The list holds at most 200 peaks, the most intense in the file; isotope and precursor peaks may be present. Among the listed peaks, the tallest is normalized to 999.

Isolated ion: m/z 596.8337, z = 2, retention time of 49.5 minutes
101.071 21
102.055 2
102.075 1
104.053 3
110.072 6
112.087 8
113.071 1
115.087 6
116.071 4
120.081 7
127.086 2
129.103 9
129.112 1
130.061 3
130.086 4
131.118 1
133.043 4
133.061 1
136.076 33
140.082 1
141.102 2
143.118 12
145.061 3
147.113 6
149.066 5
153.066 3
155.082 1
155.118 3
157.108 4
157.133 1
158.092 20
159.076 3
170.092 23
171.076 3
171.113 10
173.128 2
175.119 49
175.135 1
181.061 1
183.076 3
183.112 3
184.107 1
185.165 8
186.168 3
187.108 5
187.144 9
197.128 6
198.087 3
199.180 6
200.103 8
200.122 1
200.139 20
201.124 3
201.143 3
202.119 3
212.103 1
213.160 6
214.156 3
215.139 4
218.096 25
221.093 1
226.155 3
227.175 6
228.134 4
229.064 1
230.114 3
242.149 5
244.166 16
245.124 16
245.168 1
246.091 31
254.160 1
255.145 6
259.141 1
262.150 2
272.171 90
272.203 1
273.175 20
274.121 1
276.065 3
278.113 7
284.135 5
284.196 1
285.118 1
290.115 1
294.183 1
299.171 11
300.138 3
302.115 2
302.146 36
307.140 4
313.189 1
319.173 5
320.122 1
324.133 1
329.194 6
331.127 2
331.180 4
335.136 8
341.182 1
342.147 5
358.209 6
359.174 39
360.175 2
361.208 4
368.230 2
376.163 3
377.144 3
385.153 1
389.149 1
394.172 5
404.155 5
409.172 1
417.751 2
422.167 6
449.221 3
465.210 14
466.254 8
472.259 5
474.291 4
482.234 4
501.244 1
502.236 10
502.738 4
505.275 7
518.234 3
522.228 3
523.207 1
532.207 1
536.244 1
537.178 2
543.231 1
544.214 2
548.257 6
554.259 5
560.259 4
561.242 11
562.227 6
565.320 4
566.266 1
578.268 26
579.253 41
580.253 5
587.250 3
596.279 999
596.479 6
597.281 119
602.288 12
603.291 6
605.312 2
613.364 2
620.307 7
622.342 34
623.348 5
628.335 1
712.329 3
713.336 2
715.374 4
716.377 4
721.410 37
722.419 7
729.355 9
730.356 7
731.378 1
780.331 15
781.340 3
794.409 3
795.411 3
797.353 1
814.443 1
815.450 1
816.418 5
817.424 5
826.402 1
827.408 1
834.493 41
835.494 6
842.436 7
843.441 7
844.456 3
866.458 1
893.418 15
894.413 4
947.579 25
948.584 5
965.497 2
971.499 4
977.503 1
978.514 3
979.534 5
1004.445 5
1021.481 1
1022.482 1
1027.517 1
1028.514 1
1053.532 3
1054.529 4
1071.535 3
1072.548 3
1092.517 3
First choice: MNILFLQWK (likely)
Marked peaks: Q immonium = 101.071; Q immonium 13C = 102.075; M immonium = 104.053; F immonium = 120.081; y_1-H2O+ = 129.103; y_1-NH3+ = 130.086; y_1+ = 147.113; a_2+ = 218.096; b_2-NH3+ = 229.064; b_2+ = 246.091; a_3+ = 331.180; b_3-NH3+ = 342.147; b_3+ = 359.174; b_3+ 13C = 360.175; y_5++ = 361.208; y_6++ = 417.751; b_4+ = 472.259; y_7++ = 474.291; b_6-NH3+ = 715.374; y_5+ = 721.410; y_5+ 13C = 722.419; y_6+ = 834.493; y_6+ 13C = 835.494; b_7-NH3+ = 843.441; y_7+ = 947.579; y_7+ 13C = 948.584
Looks chimeric with: VAQLC[+57.0215]DFNPK (2+, m/z 596.29): b_2+ = 171.113; y_2+ = 244.166; b_3+ = 299.171; y_3+ = 358.209; y_4+ = 505.275; y_5+ = 620.307; y_7+ = 893.418; y_8+ = 1021.481; y_9+ = 1092.517

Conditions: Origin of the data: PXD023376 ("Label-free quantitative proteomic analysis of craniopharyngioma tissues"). Organism of origin: Homo sapiens. Frozen tumor tissue digested with trypsin; label-free nanoLC-MS/MS on Ultimate 3000 RSLC with EASY-Spray C18 50 cm column coupled to Q Exactive Plus, data-dependent top-15 HCD acquisition. Experimental condition: material: tumor tissue; clinical group: papillary craniopharyngioma. The proteins had been digested by trypsin. MS/MS on Q Exactive Plus, fragmentation by HCD.